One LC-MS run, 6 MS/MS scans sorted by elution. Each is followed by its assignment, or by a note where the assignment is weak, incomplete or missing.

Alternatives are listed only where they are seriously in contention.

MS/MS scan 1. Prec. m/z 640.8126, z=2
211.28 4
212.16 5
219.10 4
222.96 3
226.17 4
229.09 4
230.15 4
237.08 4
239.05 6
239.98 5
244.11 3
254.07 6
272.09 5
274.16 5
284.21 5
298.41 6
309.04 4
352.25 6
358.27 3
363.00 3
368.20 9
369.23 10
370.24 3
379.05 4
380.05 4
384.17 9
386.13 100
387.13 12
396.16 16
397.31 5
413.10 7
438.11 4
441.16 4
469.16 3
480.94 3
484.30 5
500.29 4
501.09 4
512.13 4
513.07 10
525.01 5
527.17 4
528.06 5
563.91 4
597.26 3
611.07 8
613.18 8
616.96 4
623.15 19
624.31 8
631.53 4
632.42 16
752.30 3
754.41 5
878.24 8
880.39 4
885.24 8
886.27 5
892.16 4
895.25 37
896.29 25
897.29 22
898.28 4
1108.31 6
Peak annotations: 226.17: a2; 237.08: b2-NH3; 254.07: b2; 272.09: y2-NH3; 352.25: a4; 363.00: b4-NH3; 368.20: y3-H2O; 386.13: y3; 387.13: y3 isotope; 501.09: y4; 527.17: b5; 754.41: y7; 878.24: b9-NH3; 895.25: b9; 896.29: b9 isotope
Sequences that fit: {"RPGS(-h2o)M(ox)GPVDPNR": 0.35}
Measured neutral mass: 1279.611 Da

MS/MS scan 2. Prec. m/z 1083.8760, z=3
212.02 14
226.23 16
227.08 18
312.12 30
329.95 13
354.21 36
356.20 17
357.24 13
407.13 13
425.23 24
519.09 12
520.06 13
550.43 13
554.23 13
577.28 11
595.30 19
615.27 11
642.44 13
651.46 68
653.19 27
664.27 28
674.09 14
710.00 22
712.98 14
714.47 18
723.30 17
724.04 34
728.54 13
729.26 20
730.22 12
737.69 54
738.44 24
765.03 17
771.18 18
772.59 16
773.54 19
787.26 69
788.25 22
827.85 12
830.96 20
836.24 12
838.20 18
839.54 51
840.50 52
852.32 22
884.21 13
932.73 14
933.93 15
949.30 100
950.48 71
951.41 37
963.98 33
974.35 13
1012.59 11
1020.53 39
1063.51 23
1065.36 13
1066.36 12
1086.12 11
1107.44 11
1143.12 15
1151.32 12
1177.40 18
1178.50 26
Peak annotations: -
Sequences that fit: not identified
Measured neutral mass: 3248.606 Da

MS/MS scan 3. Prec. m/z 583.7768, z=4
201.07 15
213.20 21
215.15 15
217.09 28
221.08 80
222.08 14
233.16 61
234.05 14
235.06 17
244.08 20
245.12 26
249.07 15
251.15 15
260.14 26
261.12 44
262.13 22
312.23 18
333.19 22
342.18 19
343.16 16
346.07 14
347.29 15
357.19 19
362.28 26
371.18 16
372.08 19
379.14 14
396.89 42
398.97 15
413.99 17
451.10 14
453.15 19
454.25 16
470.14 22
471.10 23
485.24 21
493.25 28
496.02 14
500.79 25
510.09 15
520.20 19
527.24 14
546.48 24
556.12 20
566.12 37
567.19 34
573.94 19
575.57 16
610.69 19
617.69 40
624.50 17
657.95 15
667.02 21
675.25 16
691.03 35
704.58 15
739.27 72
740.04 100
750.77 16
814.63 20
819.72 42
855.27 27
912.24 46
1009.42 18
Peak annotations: 233.16: a2; 260.14: y2; 261.12: b2; 362.28: b3; 493.25: y4-NH3 or y13+++; 573.94: y10++; 617.69: y11++; 691.03: y12++; 739.27: y13++; 814.63: b14++; 819.72: y14++; 855.27: y15++; 912.24: y16++; 1009.42: y9
Sequences that fit: {"METFNAC(cam)PFSHFASHGLHLK as its M+1 isotope": 0.90, "METFN(deam)AC(cam)PFSHFASHGLHLK": 0.05}
A deamidated peptide is hard to tell from a heavier isotope of the unmodified one.
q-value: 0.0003 | Species: Bacillus subtilis | Measured neutral mass: 2331.078 Da (M+1 peak)

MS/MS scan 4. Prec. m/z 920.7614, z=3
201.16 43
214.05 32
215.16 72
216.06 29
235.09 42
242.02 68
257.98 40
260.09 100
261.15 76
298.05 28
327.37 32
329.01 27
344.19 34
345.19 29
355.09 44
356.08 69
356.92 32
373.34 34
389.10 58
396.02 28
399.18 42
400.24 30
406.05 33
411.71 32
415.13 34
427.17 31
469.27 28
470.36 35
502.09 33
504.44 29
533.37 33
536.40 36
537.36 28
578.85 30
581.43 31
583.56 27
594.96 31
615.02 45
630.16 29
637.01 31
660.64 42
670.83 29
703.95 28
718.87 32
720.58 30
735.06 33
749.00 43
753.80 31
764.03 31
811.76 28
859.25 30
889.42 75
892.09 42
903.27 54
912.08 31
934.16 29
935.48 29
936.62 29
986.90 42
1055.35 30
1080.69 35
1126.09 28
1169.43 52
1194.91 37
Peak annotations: 260.09: b3; 373.34: b4; 406.05: y4; 720.58: y20+++; 986.90: y19++
Sequences that fit: {"DGSIVEWTGDEDADTPHSITNITSAK as its M+1 isotope": 0.60, "DGSIVEWTGDEDADTPHSITN(deam)ITSAK": 0.25}
A deamidated peptide is hard to tell from a heavier isotope of the unmodified one.
Species: Bacillus subtilis | Measured neutral mass: 2759.262 Da (M+1 peak)

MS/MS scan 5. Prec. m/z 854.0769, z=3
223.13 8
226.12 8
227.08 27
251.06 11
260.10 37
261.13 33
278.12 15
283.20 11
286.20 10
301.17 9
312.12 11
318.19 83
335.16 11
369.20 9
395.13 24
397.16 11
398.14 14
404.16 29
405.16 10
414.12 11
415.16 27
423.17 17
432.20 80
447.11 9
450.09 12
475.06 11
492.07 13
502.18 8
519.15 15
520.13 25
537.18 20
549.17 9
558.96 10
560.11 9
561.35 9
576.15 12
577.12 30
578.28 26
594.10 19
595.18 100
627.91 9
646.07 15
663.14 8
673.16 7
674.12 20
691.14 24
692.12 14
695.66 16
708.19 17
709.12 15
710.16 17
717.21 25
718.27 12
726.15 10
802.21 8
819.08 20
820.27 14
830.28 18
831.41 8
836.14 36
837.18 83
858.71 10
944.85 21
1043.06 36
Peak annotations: 223.13: a2; 251.06: b2; 260.10: y5++; 404.16: y4; 405.16: y4 isotope; 519.15: y5; 663.14: y19+++; 673.16: b6; 717.21: y7; 718.27: y7 isotope; 830.28: y8; 831.41: y8 isotope; 858.71: y16++
Sequences that fit: {"YSPEPVGDYFAGPNHVLPTN(deam)GTAR": 0.50}
Measured neutral mass: 2559.209 Da

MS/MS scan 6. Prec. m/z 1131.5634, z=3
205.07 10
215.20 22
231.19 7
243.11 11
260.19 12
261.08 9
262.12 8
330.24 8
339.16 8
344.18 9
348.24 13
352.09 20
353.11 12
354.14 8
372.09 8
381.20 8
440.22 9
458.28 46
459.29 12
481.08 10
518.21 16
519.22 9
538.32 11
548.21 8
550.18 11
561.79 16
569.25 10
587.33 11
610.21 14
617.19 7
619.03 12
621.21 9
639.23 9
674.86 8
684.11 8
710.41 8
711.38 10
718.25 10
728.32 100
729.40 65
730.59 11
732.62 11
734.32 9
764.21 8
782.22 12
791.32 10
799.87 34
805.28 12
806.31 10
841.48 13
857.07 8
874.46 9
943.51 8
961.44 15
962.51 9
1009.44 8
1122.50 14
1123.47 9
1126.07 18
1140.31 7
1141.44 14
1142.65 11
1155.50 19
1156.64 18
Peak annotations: 215.20: a2; 243.11: b2; 260.19: y2; 372.09: b3; 440.22: y4-H2O; 458.28: y4; 459.29: y4 isotope; 561.79: b10++; 587.33: y5; 674.86: b12++; 799.87: y15++; 874.46: y8; 943.51: y9-H2O; 961.44: y9; 962.51: y9 isotope; 1009.44: b9; 1122.50: b10; 1123.47: b10 isotope; 1155.50: y11
Sequences that fit: {"EIEADKHDAIILNFANPDMVGHSGMVEPTIK as its M+1 isotope": 0.75, "EIEADKHDAIILN(deam)FANPDMVGHSGMVEPTIK": 0.10}
A deamidated peptide is hard to tell from a heavier isotope of the unmodified one.
Species: Bacillus subtilis | Measured neutral mass: 3391.668 Da (M+1 peak)

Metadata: Organism: Bacillus subtilis subsp. subtilis NCIB 3610 = ATCC 6051 = DSM 10. The sample: strain: NCIB 3610; material: pellicle biofilm cells; time: 28 h. The enzyme used for digestion was trypsin. The experiment used HCD for fragmentation. The fragment scans are low resolution (about ±0.5 m/z).